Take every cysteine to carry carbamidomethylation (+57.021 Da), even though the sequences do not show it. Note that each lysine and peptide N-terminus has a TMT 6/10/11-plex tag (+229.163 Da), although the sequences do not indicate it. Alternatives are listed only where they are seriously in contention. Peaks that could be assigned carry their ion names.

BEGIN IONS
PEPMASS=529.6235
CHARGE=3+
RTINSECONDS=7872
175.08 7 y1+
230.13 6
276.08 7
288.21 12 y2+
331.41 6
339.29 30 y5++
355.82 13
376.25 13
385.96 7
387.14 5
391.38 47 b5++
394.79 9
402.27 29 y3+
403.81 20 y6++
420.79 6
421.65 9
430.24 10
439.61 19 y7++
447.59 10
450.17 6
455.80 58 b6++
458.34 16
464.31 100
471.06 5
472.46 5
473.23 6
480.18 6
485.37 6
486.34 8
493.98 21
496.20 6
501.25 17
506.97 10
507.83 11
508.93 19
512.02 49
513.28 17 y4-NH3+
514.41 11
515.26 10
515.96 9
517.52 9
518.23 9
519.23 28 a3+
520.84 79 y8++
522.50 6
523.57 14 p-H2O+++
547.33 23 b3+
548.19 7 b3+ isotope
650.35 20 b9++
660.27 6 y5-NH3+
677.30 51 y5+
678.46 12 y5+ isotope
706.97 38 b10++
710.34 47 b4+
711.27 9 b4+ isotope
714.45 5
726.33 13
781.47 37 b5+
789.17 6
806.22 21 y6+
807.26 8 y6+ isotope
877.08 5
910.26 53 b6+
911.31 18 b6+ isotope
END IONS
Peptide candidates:
1) AVFYAEFQNIR | 99%
Molecular formula: C72[13C]4H112N17[15N]O19
Precursor mass error: +2.0 ppm
Intensity explained: 60%
Bond coverage: 7 of 10
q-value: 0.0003
Protein match: Transmembrane protein 87A (TMEM87A, Q8NBN3)
Organism: Homo sapiens

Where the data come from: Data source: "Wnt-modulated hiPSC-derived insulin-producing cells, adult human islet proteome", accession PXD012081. Biological source: Homo sapiens. Experimental condition: run type: fraction series; material: hiPSC-derived pancreatic endocrine cells and adult pancreatic islets (mixed in TMT pool); extract: basic pH reversed-phase peptide fraction. Protease used: trypsin. The instrument in this experiment was Orbitrap Fusion; ions were fragmented by CID. Fragment masses are of low resolution, good to about 0.5 m/z.